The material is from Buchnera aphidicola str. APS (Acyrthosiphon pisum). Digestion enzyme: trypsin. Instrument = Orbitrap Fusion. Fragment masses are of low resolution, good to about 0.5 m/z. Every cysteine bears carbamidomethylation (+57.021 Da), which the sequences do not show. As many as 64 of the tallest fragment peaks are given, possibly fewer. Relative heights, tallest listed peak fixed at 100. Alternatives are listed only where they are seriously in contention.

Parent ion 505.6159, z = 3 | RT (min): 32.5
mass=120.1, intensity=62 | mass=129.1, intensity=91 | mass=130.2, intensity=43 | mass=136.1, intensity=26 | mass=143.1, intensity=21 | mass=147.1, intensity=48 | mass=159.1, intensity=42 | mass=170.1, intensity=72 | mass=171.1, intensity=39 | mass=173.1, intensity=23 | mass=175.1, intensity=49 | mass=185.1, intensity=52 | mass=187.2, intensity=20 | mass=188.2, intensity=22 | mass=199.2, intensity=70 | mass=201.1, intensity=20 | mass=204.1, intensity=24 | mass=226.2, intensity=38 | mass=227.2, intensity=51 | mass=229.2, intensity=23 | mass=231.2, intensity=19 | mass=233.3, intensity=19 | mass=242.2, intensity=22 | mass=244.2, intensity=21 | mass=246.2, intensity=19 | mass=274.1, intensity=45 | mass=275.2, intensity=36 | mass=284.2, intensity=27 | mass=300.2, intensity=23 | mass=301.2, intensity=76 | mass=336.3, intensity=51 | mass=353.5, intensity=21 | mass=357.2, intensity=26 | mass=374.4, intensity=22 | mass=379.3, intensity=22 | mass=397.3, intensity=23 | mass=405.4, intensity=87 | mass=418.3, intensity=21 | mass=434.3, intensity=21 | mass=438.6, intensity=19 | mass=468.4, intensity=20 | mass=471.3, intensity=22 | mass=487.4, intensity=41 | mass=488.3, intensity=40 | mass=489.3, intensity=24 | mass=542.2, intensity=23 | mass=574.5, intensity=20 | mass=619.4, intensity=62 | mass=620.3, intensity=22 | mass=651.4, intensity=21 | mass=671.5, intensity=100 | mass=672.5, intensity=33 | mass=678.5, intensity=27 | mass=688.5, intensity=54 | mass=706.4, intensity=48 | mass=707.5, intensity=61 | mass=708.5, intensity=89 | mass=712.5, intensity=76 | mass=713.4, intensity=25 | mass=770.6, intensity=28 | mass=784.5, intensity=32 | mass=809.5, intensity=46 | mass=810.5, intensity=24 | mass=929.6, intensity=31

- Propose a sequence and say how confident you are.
  RSFDISPPQINIK (confidence 99%)

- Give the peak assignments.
  120.1 [imm F] | 129.1 [a1 or y1-H2O] | 147.1 [y1] | 226.2 [b2-H2O] | 244.2 [b2] | 357.2 [y6^2+ or y3-NH3] | 374.4 [y3] | 405.4 [y7^2+] | 487.4 [y4] | 619.4 [b5] | 620.3 [b5 isotope] | 706.4 [b6] | 712.5 [y6] | 713.4 [y6 isotope] | 809.5 [y7] | 810.5 [y7 isotope]